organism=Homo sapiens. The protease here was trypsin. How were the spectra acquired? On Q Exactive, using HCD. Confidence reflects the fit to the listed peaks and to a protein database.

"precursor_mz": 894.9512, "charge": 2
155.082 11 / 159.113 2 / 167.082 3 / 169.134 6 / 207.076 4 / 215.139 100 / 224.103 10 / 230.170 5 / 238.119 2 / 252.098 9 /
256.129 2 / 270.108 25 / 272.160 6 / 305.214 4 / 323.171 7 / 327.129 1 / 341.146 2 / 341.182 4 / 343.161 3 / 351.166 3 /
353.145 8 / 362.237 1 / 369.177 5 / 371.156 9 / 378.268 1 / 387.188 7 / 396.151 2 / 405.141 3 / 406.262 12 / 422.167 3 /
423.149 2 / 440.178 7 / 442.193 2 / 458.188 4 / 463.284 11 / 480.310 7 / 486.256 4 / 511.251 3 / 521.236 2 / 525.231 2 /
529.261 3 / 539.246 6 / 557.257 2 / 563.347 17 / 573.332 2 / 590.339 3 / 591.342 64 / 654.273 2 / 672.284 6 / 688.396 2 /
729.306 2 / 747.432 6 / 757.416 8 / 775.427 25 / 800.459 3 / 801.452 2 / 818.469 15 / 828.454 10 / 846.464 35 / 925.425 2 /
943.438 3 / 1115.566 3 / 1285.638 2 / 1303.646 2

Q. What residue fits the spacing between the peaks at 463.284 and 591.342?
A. The observed gap, 128.058, agrees with the residue mass of glutamine (Q), 128.059.

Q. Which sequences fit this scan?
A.
* (+304.21)-TGQPSAPGDTSVN(+0.98)GPV | confident, 99%

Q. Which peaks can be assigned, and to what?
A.
155.082	internal-PG
215.139	y2
238.119	internal-PSA-H2O
256.129	internal-PSA
270.108	internal-PGD
272.160	y3
305.214	whole tag
341.146	internal-APGD
369.177	y4-H2O
371.156	internal-PGDT
378.268	a1
387.188	y4
406.262	b1
458.188	internal-PGDTS
463.284	b2
486.256	y5
525.231	internal-PSAPGD
557.257	internal-PGDTSV
563.347	a3
573.332	b3-H2O
591.342	b3
688.396	b4
747.432	a5
757.416	b5-H2O
775.427	b5
818.469	a6
828.454	b6-H2O
846.464	b6
925.425	y10-H2O
943.438	y10
1115.566	b9
1285.638	b11-H2O
1303.646	b11